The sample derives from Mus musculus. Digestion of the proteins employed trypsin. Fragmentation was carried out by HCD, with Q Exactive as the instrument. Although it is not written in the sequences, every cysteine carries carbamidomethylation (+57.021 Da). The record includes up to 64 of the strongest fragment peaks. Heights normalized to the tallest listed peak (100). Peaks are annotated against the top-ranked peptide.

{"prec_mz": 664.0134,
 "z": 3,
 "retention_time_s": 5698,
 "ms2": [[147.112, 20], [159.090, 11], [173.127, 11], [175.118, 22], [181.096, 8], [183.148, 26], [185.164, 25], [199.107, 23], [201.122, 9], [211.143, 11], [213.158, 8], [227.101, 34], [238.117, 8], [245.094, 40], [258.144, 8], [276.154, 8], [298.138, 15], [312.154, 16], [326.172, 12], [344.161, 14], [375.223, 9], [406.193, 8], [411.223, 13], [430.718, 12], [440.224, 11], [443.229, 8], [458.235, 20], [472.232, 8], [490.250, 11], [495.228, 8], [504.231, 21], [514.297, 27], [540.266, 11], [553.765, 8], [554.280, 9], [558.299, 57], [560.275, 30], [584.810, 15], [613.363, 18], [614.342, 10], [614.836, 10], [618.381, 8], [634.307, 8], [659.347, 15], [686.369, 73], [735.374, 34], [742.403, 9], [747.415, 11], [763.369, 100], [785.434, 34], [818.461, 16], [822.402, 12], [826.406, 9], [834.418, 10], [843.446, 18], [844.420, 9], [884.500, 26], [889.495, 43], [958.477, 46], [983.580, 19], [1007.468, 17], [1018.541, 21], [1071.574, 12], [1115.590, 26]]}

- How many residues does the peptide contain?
  It has 18 residues.

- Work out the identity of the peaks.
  {"y1": 147.11, "y2-H2O": 258.14, "y2": 276.15, "int. PVD": 312.15, "int. PM[Oxidation]V": 344.16, "y3": 375.22, "int. VPVD": 411.22, "b8++": 430.72, "b4": 440.22, "int. PM[Oxidation]VV": 443.23, "y4-H2O": 472.23, "y4": 490.25, "b9-H2O++": 495.23, "b9++": 504.23, "int. PVDVE": 540.27, "b10++": 553.77, "y11++": 614.34, "y6": 686.37, "a7": 735.37, "b7": 763.37, "y7": 785.43, "y8": 884.50, "y9": 983.58, "b9": 1007.47}

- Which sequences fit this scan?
  RPEGPPEPM[Oxidation]VVVPVDVEK
ID confidence: 99%
Looks chimeric with: LVPEAAEITASVK, charge 2, m/z 664.38; its peaks: b2 213.16, y6 618.38, y8 818.46, y9 889.50, y10 1018.54, y11 1115.59